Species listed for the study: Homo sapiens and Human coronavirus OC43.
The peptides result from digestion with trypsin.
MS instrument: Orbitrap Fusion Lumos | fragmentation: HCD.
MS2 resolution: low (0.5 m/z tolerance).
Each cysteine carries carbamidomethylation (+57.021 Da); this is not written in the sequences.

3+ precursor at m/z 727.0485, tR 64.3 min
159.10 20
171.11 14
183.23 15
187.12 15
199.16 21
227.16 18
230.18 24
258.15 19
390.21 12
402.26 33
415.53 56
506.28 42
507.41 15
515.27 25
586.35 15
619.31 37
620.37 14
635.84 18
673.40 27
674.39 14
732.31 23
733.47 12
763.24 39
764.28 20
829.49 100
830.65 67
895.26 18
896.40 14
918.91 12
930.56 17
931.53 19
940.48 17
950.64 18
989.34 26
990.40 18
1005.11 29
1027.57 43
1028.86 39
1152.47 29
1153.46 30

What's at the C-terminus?
R (arginine).

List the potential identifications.
AWPDHGVPEYPTPILAFLR
Confidence: 0.99

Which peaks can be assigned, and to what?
[(829.49, "y7"), (830.65, "y7 M+1"), (415.53, "y7++"), (1027.57, "y9"), (506.28, "y4"), (763.24, "b7"), (619.31, "y5"), (1152.47, "b10"), (989.34, "b9"), (732.31, "y6"), (764.28, "b7 M+1"), (159.10, "immonium W"), (258.15, "b2"), (990.40, "b9 M+1"), (930.56, "y8"), (507.41, "y4 M+1"), (620.37, "y5 M+1"), (733.47, "y6 M+1")]

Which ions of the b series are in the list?
b2, b7, b9 and b10.